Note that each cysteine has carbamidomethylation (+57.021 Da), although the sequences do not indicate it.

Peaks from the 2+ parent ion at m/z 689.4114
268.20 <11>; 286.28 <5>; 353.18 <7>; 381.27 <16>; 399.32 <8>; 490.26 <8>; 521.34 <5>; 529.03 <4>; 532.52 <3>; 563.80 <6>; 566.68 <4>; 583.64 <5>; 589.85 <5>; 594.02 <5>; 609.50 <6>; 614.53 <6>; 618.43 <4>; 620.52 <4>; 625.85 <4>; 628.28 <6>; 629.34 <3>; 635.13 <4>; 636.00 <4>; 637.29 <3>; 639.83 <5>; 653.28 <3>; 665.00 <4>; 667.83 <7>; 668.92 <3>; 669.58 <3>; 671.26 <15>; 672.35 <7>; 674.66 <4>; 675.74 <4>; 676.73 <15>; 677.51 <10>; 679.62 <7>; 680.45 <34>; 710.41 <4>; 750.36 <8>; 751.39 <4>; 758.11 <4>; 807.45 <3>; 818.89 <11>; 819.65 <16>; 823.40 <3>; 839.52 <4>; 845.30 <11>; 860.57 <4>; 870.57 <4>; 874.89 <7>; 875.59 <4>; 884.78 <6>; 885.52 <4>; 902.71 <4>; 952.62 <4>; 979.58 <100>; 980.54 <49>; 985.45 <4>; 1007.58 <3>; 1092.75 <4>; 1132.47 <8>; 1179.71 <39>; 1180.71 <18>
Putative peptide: VVSIPYVVLFNK
ID confidence: confident, 99%
Modifications: none; Theoretical neutral mass: 1376.8068 Da; Backbone bonds with an ion: 5 of 11; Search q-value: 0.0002; Precursor neutral mass: 1376.808 Da
Fragment assignments: 979.58 [y8], 980.54 [y8 iso1], 1179.71 [y10], 680.45 [p-H2O^2], 1180.71 [y10 iso1], 381.27 [b4-H2O], 268.20 [b3-H2O], 399.32 [b4], 521.34 [y4], 286.28 [b3], 839.52 [b8-H2O], 1092.75 [y9], 620.52 [y5], 952.62 [b9-H2O]

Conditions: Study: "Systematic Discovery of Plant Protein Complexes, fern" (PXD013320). In terms of species, the sample is from Ceratopteris richardii. Conditions of this sample: run type: fraction series; material: frond extract; extract: native extract, size exclusion chromatography. The peptides come from proteins digested with trypsin. The instrument in this experiment was Orbitrap Fusion. Expect fragment mass errors of up to 0.5 m/z.